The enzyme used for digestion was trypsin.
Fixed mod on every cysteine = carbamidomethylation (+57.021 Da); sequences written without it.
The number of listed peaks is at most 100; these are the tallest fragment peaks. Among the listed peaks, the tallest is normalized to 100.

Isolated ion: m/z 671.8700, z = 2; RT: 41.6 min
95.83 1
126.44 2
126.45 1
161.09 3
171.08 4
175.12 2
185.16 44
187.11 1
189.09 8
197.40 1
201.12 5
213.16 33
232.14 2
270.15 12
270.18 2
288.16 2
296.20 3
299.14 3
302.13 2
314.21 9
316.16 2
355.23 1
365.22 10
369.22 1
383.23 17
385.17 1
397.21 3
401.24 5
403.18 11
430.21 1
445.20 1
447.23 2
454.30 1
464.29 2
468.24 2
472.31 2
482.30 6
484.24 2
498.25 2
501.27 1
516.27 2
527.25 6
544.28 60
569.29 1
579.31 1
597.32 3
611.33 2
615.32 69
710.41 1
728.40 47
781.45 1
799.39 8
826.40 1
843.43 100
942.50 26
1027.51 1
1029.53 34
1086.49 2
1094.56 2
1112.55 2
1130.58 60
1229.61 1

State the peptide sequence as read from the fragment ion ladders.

From precursor m/z 671.8700 and charge 2+, the neutral mass comes to 1341.725 Da.

y series, C-terminal residue first, counted from water plus a proton (19.018):
y1 175.12: +156.10 = R
y2 232.14: +57.02 = G
y4 447.23: +215.09 = a mass that would fit N + T, or Q + S
y5 544.28: +97.05 = P
y6 615.32: +71.04 = A
y7 728.40: +113.08 = L/I
y8 843.43: +115.03 = D
y9 942.50: +99.07 = V
y10 1029.53: +87.03 = S
y11 1130.58: +101.05 = T
Beyond the last y ion, up to the whole peptide (MH+): 212.15 = a mass that would fit L/I + V

The b series is read from the N-terminus and starts from a proton (1.007):
b2 213.16: +212.15 = a mass that would fit L/I + V
b3 314.21: +101.05 = T
b4 401.24: +87.03 = S

These steps get as far as (212.15 Da)TSVDLAP(215.09 Da)GR, leaving the gaps open. Mass does not tell L from I, so L stands for either.

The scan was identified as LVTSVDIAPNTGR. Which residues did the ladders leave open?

212.15 Da is LV, whose residues add up to 212.152.
215.09 Da is NT, whose residues add up to 215.091.
The peptide's calculated mass is 1341.725 Da.

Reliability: 0.99
Interpreted peaks: 161.09 = internal TS-CO; 171.08 = internal TS-H2O; 175.12 = y1; 185.16 = a2; 187.11 = internal SV; 189.09 = internal TS; 201.12 = internal VT; 213.16 = b2; 232.14 = y2; 270.15 = internal VTS-H2O; 288.16 = internal VTS; 296.20 = b3-H2O; 302.13 = internal SVD; 314.21 = b3; 316.16 = y3-NH3; 383.23 = b4-H2O; 397.21 = internal DIAP; 401.24 = b4; 403.18 = internal TSVD; 430.21 = y4-NH3; 447.23 = y4; 482.30 = b5-H2O; 527.25 = y5-NH3; 544.28 = y5; 597.32 = b6-H2O; 615.32 = y6; 710.41 = b7-H2O; 728.40 = y7; 781.45 = b8-H2O; 826.40 = y8-NH3; 843.43 = y8; 942.50 = y9; 1029.53 = y10; 1094.56 = b11-NH3; 1130.58 = y11